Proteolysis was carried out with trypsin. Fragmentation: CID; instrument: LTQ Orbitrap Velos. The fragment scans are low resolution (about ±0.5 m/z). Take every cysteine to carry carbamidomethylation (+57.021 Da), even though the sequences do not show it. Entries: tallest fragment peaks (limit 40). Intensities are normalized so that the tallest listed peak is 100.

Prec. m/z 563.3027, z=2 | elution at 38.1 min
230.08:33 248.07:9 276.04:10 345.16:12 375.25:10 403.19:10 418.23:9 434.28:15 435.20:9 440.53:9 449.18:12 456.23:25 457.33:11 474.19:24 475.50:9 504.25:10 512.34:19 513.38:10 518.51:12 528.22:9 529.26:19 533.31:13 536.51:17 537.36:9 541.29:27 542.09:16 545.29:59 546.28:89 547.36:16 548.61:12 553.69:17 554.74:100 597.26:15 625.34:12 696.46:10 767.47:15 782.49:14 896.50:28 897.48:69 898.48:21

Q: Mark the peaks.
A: y3 +TVR (375.25), y4 +H (512.34), y5 +L (625.34), y6 +A (696.46), y7 +A (767.47), y8 +E (896.50), b2 +TQ (230.08), b6-NH3 (597.26), parent-H2O++ (554.74)

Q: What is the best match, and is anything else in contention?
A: TQEAALHTVR
Confidence: 99%

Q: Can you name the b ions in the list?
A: b2.

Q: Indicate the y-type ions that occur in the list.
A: y3, y4, y5, y6, y7 and y8.

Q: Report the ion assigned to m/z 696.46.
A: The peak at m/z 696.46 belongs to y6, i.e. the last 6 residues (ALHTVR), charge 1+.

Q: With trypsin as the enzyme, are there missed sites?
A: No missed cleavages.